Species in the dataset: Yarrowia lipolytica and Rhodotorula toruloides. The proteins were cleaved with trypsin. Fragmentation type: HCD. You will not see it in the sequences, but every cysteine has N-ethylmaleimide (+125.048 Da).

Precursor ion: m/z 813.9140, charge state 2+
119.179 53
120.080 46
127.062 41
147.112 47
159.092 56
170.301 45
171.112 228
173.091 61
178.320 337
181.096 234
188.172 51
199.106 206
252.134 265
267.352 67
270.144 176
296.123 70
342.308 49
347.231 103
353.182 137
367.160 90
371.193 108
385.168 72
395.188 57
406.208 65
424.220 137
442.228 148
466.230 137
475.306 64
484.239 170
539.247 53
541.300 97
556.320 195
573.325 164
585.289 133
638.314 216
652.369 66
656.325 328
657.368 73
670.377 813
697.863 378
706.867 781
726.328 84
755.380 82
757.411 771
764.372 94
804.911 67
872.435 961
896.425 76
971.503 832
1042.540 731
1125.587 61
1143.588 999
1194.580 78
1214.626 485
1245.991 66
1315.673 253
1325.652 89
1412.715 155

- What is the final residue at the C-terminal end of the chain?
  Lysine, symbol K.

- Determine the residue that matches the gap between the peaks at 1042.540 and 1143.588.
  The peaks are 101.048 apart, matching threonine (T) with residue mass 101.048.

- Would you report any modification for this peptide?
  No.

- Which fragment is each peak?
  y(1) +K = 147.112; y(3) +TV = 347.231; y(5) +PE = 573.325; y(6) +P = 670.377; y(7) +S = 757.411; y(8) +D = 872.435; y(9) +V = 971.503; y(10) +A = 1042.540; y(11) +T = 1143.588; y(12) +A = 1214.626; y(13) +T = 1315.673; y(14) +P = 1412.715; y(14) 2+ = 706.867; b(5) = 484.239; b(6) +T = 585.289; b(7) +A = 656.325; y(6)-H2O = 652.369; y(11)-H2O = 1125.587; y(14)-H2O 2+ = 697.863; b(4)-H2O = 395.188; b(5)-H2O = 466.230; b(7)-H2O = 638.314; parent-H2O 2+ = 804.911; int(AV) = 171.112; int(TA) = 173.091; int(PT-H2O) = 181.096; int(PT) = 199.106; int(PTA-H2O) = 252.134; int(PTA) = 270.144; int(PTAT) = 371.193; int(DPTA) = 385.168; int(PTATA) = 442.228; int(PTATAV) = 541.300

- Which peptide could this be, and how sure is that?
  - VDPTATAVDSPPETVK: near certain

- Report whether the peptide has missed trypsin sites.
  None were missed.

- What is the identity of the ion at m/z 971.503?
  At m/z 971.503 the ion is y(9), which denotes the last 9 residues (VDSPPETVK), charge 1+.

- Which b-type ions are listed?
  b5, b6 and b7.

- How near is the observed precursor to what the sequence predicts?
  Using the theoretical m/z of 813.9147, one obtains an error of -0.9 ppm.